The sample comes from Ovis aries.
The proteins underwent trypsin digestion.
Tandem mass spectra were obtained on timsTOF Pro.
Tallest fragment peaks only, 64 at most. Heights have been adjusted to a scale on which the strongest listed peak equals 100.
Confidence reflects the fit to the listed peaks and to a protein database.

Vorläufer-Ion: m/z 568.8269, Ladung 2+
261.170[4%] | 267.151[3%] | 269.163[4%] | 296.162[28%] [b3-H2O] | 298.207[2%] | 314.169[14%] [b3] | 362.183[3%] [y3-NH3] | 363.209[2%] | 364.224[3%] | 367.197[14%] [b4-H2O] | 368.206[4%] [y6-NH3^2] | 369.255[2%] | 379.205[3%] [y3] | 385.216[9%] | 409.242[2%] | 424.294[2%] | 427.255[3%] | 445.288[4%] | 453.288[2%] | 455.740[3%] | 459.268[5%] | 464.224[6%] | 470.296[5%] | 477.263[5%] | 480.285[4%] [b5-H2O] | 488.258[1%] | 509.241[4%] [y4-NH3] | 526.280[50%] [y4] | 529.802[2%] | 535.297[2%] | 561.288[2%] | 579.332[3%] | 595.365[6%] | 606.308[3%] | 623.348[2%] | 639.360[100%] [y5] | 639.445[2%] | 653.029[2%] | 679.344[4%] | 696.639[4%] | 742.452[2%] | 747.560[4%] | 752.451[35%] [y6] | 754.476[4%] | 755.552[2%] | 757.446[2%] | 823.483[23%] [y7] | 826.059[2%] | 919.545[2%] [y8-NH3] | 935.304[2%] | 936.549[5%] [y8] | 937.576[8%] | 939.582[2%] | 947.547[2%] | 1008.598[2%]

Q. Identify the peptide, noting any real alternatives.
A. EALAIIFFGR [0.99]

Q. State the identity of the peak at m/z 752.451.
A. m/z 752.451 is labelled y6, which refers to the last 6 residues (IIFFGR), charge 1+.

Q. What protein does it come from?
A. Amine oxidase (JEQ12_002713, A0A835ZWH6), residues 436 to 445 (not unique: other genes encoding it, 1).

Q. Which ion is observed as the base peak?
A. m/z 639.360 is identified as y5, representing the last 5 residues (IFFGR), charge 1+.